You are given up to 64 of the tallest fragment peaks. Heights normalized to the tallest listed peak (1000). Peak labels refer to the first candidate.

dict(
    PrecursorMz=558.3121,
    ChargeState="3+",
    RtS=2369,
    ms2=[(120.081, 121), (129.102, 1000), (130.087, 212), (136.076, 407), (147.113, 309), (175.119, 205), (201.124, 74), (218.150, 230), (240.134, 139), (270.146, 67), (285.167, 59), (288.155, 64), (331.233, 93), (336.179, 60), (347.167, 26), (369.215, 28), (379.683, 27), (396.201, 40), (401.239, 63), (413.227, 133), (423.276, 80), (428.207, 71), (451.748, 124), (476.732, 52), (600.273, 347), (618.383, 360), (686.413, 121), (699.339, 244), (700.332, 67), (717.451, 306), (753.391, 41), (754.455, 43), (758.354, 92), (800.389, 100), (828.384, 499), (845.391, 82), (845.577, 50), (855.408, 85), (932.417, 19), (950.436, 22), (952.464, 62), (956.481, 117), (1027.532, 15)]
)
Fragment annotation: y1 = 147.113, y2 = 218.150, y3 = 331.233, y6 = 618.383, y7 = 717.451, y8^2+ = 423.276, b6 = 600.273, b7 = 699.339, b8 = 828.384, b9 = 956.481, y1-18 = 129.102, y1-17 = 130.087, y2-17 = 201.124, a8 = 800.389, int(SSI-18) = 270.146, int(SSI) = 288.155, int(SSIL) = 401.239
What it could be:
#1 AAERGDVEKVSSILAK, probability 0.99
Modifications: none
Molecular formula: C71H125N21O25
Error: -0.6 ppm
Matched intensity: 66%
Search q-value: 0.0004
Species: Mus musculus
Neutral mass: 1671.914 Da

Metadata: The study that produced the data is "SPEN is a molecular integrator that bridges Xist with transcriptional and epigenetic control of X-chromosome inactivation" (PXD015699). The sample was sourced from Mus musculus. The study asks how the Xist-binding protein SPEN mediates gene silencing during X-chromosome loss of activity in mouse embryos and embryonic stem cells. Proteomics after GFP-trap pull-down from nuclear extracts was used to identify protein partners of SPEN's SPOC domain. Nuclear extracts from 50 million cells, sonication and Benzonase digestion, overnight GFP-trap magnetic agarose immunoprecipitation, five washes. Recorded for this sample: material: nuclear extract; extract: GFP-trap immunoprecipitate. Digest: trypsin. MS instrument: Q Exactive HF-X | fragmentation: HCD.